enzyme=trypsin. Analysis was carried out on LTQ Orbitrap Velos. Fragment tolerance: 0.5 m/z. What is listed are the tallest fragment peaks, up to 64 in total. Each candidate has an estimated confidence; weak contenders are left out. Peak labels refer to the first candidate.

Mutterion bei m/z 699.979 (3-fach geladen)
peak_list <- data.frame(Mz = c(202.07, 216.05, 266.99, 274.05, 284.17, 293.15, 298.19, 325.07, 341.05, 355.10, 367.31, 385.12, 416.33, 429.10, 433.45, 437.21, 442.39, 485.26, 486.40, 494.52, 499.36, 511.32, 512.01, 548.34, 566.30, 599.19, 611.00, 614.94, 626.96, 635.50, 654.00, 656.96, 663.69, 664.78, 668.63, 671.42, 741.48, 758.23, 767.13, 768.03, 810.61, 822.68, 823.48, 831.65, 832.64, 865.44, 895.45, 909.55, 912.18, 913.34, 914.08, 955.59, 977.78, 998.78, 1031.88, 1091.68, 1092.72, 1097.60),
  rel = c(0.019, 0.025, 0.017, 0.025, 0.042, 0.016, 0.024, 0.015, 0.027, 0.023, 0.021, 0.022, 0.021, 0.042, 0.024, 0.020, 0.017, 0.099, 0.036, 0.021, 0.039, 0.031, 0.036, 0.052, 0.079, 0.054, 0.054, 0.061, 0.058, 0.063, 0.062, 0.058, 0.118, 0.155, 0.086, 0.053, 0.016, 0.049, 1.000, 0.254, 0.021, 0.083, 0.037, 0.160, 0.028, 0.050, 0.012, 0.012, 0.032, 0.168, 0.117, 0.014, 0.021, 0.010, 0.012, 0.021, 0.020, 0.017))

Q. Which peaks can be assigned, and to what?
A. b3 = 274.05, b4 = 437.21, y13++ or b14++ = 767.13, y14-H2O++ = 822.68, y14++ = 831.65, y7 = 865.44, y15++ = 913.34, y9 = 1091.68

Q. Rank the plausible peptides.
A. SGEYEPSEKPEPDSDYIR
Posterior probability: 0.99
Other candidates: -

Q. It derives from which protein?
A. Phospholipase D (POPTR_003G032800, A0A2K2B0V7, Populus trichocarpa), residues 630 to 647 (other genes whose proteins hold it: 9).

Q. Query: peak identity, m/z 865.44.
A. m/z 865.44 is assigned as y7, that is, the last 7 residues (PDSDYIR), charge 1+.

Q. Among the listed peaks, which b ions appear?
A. b3 and b4.